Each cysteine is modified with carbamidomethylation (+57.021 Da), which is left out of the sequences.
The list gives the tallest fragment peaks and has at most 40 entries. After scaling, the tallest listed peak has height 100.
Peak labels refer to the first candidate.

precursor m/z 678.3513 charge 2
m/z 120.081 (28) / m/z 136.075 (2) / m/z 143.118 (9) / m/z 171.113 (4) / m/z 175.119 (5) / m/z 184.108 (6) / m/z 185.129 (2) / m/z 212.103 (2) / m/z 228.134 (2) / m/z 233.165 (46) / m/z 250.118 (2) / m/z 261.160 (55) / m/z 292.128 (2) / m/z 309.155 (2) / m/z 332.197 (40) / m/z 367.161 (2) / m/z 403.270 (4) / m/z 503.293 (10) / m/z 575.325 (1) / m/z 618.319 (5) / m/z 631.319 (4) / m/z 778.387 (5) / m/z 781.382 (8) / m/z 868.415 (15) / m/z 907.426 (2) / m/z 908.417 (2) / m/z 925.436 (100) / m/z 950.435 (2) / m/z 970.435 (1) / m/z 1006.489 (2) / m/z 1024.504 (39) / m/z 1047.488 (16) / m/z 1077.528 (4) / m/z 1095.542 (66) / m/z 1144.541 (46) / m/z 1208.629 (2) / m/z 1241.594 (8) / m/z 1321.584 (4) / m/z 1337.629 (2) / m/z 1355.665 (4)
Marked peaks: 175.119: y1 +R | 503.293: y4 +NTI | 618.319: y5 +D | 781.382: y6 +Y | 868.415: y7 +S | 925.436: y8 +G | 1024.504: y9 +V | 1095.542: y10 +A | 1208.629: y11 +L | 261.160: b2 +FL | 332.197: b3 +A | 907.426: y8-H2O | 908.417: y8-NH3 | 1006.489: y9-H2O | 1077.528: y10-H2O | 233.165: a2 | 143.118: internal AV-CO | 171.113: internal AV | 185.129: internal LA | 228.134: internal AVG | 120.081: immonium F | 136.075: immonium Y
Best candidate: FLAVGSYDNTIR (99%)
PTMs: none
Chemical formula: C61H94N16O19
Precursor error: -0.0 ppm
Backbone bonds with an ion: 9 of 11
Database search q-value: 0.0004

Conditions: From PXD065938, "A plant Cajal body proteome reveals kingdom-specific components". The sample derives from Nicotiana benthamiana. Conditions of this sample: material: leaf nuclear fractions and isolated Cajal bodies; extract: fluorescence-activated sorted nuclei and particles, crosslink reversed; method: label-free, Orbitrap Exploris 480, top20 HCD; pooled peak list. Proteins were proteolysed with trypsin. These are deconvoluted peaks, so an ion of higher charge, the precursor included, can appear at its 1+ m/z.